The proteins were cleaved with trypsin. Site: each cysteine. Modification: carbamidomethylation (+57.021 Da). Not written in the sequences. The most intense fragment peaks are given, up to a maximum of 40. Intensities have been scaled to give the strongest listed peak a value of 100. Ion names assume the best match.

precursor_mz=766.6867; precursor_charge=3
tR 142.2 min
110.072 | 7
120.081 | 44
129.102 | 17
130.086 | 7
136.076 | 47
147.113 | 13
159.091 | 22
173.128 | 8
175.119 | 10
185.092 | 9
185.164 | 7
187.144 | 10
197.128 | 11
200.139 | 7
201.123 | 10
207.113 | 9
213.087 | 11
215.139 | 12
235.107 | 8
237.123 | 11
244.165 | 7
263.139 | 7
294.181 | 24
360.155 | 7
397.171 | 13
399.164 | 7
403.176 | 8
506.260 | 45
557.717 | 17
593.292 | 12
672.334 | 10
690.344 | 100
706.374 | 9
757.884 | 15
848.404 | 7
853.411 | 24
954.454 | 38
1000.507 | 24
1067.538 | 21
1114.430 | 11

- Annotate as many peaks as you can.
  147.11: y1
294.18: y2
506.26: y4
593.29: y5
690.34: y6
853.41: y7
954.45: y8
1067.54: y9
235.11: b2
129.10: y1-H2O
130.09: y1-NH3
672.33: y6-H2O
403.18: b3-H2O
1114.43: b9-H2O
207.11: a2
185.09: internal PS
187.14: internal IT-CO
197.13: internal IT-H2O
213.09: internal PD
215.14: internal IT
360.16: internal PDF
397.17: internal PSPD
120.08: Imm-F
136.08: Imm-Y
159.09: Imm-W

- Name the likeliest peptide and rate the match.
  FSWYM[Oxidation]EANSVITYPSPDFK (0.99)

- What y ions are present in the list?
  y1, y2, y4, y5, y6, y7, y8 and y9.